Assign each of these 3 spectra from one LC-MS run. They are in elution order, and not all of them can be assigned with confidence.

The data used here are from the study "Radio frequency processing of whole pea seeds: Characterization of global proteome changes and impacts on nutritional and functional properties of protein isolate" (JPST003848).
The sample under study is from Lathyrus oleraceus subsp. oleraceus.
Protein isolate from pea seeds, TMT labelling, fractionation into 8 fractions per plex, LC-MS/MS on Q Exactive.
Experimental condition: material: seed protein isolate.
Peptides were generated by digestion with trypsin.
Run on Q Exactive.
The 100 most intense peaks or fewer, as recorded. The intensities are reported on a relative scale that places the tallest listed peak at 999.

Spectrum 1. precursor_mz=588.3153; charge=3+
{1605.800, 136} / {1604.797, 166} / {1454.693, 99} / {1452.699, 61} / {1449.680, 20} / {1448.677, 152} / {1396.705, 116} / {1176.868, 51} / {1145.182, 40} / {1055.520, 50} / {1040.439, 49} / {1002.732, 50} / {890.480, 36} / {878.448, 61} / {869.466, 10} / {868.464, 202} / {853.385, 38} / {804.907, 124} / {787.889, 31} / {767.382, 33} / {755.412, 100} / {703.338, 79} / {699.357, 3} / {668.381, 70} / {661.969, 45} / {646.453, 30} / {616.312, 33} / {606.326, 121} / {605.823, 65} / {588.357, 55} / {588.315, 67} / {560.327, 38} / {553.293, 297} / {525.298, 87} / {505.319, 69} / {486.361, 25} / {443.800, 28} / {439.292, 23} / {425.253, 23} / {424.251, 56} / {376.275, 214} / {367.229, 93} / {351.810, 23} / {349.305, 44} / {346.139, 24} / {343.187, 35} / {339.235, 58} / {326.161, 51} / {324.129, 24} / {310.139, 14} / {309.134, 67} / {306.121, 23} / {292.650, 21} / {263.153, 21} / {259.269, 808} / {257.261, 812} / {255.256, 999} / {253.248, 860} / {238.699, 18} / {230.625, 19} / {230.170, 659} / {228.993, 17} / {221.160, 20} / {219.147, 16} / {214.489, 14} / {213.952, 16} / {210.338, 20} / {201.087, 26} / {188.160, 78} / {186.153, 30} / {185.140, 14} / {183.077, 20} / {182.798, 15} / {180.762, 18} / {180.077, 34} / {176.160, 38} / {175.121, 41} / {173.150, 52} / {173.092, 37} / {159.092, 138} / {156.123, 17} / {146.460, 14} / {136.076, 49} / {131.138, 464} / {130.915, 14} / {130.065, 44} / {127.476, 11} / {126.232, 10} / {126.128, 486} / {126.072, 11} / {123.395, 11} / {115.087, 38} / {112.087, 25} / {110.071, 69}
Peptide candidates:
- [TMT6plex]-HGEWRP[Oxidation]SYEK[TMT6plex] | likely, 75%
Annotation:
110.071 → H immonium
112.087 → R-NH3 immonium
126.128 → tag reporter
131.138 → tag reporter
136.076 → Y immonium
159.092 → W immonium
230.170 → cleaved tag
339.235 → a1
367.229 → b1
376.275 → y1
424.251 → b2
425.253 → b2 iso1
505.319 → y2
525.298 → a3
553.293 → b3
588.315 → precursor+++
605.823 → y7++
668.381 → y3
755.412 → y4
868.464 → y5
869.466 → y5 iso1
878.448 → b5-NH3
1396.705 → y9

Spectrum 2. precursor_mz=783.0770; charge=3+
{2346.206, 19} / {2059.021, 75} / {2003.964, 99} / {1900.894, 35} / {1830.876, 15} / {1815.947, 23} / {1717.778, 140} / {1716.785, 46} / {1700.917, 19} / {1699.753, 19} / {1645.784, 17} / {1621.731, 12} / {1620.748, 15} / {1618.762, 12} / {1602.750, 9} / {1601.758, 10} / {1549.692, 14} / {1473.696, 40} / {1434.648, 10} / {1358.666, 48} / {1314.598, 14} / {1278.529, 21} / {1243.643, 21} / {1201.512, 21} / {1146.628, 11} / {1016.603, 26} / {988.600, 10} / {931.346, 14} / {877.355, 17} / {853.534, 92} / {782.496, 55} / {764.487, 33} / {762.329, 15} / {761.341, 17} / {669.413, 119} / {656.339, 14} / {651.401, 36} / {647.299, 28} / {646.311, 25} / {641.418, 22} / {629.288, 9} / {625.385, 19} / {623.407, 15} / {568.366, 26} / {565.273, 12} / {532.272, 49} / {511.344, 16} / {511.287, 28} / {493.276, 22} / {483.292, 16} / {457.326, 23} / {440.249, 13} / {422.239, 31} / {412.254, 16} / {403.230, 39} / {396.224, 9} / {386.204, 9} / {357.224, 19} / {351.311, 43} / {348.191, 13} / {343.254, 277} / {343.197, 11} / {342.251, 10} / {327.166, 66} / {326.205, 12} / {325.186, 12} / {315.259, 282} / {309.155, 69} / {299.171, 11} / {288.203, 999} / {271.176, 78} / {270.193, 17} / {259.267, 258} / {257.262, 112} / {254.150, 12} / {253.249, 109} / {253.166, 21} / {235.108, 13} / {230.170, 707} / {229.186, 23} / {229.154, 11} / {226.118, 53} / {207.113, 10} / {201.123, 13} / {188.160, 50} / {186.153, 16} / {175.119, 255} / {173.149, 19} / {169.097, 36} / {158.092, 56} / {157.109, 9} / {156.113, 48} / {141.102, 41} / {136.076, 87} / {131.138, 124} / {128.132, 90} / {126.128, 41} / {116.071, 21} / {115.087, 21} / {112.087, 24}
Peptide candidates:
- [TMT6plex]-LPAGTIAYLANRDDN[Deamidated]EDLR | confident, 98%
Theoretical neutral mass: 2346.2018 Da; Share of listed intensity explained: 68%; Stretches of unproven order: P2-A3, I6-A7, L9-R12
Annotation:
112.087 → R-NH3 immonium
126.128 → tag reporter
128.132 → tag reporter
131.138 → tag reporter
136.076 → Y immonium
141.102 → int PA-CO
157.109 → y1-H2O
158.092 → y1-NH3
169.097 → int PA
175.119 → y1
207.113 → int AY-CO
226.118 → int PAG
230.170 → cleaved tag
235.108 → int AY
270.193 → y2-H2O
271.176 → y2-NH3
288.203 → y2
299.171 → int LAN
315.259 → a1
327.166 → int PAGT
343.197 → int AGTI
343.254 → b1
348.191 → int IAY
386.204 → y3-NH3
403.230 → y3
440.249 → int PAGTI
511.287 → int PAGTIA
511.344 → b3
532.272 → y4
568.366 → b4
629.288 → y5-H2O
641.418 → a5
647.299 → y5
651.401 → b5-H2O
669.413 → b5
762.329 → y6
764.487 → b6-H2O
853.534 → b7
877.355 → y7
988.600 → a8
1016.603 → b8
1201.512 → y10-NH3
1314.598 → y11-NH3
1700.917 → b14
1815.947 → b15

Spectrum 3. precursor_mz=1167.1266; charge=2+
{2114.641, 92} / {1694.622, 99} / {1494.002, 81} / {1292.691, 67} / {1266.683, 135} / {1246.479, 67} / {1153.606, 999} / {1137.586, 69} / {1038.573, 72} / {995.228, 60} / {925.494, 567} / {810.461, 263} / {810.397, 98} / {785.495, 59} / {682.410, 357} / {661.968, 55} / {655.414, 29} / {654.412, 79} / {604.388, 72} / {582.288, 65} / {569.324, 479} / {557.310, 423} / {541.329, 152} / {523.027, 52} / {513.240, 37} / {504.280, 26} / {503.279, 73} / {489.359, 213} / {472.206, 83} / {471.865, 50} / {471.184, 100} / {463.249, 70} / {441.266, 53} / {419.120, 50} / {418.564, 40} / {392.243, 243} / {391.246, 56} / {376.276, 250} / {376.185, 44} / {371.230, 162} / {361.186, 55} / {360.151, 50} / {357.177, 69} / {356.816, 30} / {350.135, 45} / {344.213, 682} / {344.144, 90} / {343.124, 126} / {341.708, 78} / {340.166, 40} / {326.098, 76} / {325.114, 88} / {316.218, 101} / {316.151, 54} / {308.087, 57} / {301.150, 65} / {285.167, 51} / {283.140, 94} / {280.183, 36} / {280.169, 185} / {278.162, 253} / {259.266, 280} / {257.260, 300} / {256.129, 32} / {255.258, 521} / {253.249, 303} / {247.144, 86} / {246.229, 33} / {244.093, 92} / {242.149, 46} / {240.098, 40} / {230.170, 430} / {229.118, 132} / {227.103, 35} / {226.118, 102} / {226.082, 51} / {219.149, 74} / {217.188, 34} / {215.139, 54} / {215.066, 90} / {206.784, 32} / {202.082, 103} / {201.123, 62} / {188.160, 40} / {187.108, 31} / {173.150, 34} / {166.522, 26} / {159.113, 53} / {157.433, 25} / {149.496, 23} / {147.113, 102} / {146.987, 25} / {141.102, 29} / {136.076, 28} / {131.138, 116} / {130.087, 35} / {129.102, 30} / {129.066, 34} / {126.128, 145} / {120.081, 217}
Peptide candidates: unidentified